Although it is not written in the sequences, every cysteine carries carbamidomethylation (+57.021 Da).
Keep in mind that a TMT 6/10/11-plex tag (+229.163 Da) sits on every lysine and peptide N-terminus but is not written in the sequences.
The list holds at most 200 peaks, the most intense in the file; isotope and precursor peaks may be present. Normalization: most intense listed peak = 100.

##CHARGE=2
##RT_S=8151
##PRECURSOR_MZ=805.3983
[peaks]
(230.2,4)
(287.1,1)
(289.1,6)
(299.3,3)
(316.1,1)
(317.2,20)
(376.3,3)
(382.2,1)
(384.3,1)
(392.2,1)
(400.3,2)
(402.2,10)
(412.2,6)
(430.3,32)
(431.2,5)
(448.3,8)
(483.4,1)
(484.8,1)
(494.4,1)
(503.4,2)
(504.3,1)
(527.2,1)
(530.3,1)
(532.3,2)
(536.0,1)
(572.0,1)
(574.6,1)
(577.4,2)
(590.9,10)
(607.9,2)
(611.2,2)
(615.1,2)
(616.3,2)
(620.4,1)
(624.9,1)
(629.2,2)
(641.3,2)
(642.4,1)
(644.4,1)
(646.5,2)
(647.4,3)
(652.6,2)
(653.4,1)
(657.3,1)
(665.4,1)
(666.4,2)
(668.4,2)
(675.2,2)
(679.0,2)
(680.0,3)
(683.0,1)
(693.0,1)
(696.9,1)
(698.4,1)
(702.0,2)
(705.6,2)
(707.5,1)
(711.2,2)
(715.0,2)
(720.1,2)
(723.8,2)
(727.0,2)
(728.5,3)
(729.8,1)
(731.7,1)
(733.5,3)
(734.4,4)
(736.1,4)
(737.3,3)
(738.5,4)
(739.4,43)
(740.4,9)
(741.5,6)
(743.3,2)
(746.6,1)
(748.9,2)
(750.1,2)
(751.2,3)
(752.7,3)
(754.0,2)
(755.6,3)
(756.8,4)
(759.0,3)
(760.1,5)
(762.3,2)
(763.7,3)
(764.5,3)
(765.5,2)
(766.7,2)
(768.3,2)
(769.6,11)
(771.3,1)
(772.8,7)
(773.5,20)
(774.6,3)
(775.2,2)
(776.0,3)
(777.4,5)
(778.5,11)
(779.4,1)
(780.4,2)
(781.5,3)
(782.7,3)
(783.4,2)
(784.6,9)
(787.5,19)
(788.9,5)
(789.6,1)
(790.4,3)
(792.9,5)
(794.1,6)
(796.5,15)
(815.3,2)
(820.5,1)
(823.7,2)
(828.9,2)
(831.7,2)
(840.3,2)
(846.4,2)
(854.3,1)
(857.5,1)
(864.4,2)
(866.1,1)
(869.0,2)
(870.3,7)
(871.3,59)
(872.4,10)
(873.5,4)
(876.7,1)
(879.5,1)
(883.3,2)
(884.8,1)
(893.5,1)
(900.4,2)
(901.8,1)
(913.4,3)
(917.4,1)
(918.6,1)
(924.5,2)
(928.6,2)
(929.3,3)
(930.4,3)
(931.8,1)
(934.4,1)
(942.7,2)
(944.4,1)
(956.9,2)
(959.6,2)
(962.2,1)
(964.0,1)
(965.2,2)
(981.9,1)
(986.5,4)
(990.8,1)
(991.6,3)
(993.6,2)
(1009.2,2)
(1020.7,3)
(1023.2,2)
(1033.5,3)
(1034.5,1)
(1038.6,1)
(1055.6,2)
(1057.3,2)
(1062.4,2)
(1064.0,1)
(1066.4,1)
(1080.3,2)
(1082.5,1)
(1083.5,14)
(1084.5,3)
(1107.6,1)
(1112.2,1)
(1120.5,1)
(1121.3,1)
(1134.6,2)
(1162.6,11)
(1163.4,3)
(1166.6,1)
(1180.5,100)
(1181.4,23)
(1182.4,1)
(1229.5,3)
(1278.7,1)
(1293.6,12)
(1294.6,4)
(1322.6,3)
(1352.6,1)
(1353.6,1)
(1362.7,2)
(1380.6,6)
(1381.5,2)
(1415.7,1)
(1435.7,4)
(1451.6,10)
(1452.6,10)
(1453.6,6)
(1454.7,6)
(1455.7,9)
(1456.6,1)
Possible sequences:
1. SLPPDMYECLR: high
PTMs: only the fixed ones | Elemental formula: C67[13C]4H113N16[15N]O21S2 | Calculated mass: 1608.7843 Da | Backbone bonds with an ion: 9 of 10 | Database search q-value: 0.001 | From protein: Lumican (Lum, P51885) | Organism: Mus musculus | Neutral mass: 1608.782 Da | Termini: one end was not made by the enzyme
Labelled peaks:
448.3: y3 +CLR
871.3: y6 +MYE
986.5: y7 +D
1083.5: y8 +P
1180.5: y9 +P
590.9: y9++
1293.6: y10 +L
317.2: b1 +S
430.3: b2 +L
739.4: b5 +PPD
1033.5: b7 +MY
1162.6: b8 +E
1322.6: b9 +C
1435.7: b10 +L
412.2: b2-H2O
289.1: a1
402.2: a2
796.5: precursor-H2O++
872.4: y6 iso1
1034.5: b7 iso1
1084.5: y8 iso1
1163.4: b8 iso1
1181.4: y9 iso1

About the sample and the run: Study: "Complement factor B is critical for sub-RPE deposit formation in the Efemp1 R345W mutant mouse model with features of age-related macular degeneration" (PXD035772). The sample was sourced from Mus musculus. enzyme=trypsin. Instrument used: Orbitrap Fusion Lumos. Fragmentation used: CID. The fragment scans are low resolution (about ±0.5 m/z).